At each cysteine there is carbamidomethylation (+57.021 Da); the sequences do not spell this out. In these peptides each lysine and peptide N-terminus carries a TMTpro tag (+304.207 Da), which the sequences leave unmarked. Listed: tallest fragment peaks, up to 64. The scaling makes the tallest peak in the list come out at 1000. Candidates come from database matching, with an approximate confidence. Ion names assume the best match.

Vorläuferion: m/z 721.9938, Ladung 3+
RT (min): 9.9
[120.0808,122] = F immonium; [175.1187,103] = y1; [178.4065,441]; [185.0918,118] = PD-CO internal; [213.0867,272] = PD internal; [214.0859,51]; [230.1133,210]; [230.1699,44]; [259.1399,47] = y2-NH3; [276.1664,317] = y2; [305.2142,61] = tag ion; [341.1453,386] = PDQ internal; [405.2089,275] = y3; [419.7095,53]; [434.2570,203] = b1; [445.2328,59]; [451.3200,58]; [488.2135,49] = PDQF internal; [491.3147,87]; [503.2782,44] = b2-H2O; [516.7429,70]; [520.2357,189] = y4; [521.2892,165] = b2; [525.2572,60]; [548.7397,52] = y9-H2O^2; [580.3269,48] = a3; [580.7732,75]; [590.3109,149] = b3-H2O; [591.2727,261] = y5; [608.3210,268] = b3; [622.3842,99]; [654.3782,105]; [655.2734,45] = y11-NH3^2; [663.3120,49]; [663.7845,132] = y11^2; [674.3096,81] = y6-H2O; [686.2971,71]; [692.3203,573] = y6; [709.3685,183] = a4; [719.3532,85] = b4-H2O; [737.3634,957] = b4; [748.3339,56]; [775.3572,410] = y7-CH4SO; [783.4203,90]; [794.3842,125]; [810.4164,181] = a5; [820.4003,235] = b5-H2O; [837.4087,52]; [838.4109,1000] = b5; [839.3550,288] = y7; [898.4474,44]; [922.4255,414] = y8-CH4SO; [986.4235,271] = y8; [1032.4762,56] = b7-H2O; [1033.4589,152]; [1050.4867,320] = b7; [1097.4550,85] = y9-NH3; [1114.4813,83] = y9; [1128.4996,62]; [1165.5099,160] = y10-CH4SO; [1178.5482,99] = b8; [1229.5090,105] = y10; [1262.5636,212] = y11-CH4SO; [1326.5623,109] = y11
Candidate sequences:
1. ESSETPDQFM(+15.99)TADETR, 99%
Modified residues: oxidation on M10
Elemental formula: C82[13C]7H139N21[15N]2O37S
Monoisotopic mass: 2162.9598 Da
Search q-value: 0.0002
Species: Homo sapiens
Measured neutral mass: 2162.960 Da

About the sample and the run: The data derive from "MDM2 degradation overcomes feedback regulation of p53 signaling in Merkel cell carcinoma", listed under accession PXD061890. Source organism: Homo sapiens. The protease here was trypsin. Recorded with HCD fragmentation (instrument: Orbitrap Fusion Lumos).